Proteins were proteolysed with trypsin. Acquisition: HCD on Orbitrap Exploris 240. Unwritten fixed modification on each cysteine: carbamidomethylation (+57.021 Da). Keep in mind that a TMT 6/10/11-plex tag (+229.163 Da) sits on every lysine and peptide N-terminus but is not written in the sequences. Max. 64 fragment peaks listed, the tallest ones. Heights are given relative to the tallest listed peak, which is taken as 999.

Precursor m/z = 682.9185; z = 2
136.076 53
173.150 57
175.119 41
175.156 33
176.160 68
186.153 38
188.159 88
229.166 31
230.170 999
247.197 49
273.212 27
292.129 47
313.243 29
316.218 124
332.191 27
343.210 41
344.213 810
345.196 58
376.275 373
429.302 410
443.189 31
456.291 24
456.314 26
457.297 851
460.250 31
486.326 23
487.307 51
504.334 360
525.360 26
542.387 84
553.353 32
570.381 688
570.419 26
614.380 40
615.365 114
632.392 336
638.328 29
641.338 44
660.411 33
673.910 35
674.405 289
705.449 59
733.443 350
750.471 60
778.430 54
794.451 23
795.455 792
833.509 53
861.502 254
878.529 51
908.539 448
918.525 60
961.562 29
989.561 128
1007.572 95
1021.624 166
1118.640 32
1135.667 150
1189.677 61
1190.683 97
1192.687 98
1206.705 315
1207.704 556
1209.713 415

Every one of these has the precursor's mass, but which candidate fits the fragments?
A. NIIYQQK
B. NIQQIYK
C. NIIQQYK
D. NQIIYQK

Option A, NIIYQQK.

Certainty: 99%
Fragment matches: y1 at 376.275 | y2 at 504.334 | y3 at 632.392 | y4 at 795.455 | y5 at 908.539 | y6 at 1021.624 | b1 at 344.213 | b2 at 457.297 | b3 at 570.381 | b4 at 733.443 | b5 at 861.502 | b6 at 989.561 | y2-H2O at 486.326 | y2-NH3 at 487.307 | y3-H2O at 614.380 | y3-NH3 at 615.365 | y4-NH3 at 778.430 | b3-NH3 at 553.353 | a1 at 316.218 | a2 at 429.302 | a3 at 542.387 | a4 at 705.449 | a5 at 833.509 | a6 at 961.562 | precursor-H2O++ at 673.910 | precursor-NH3++ at 674.405 | internal YQ at 292.129 | imm(Y) at 136.076 | cleaved tag at 230.170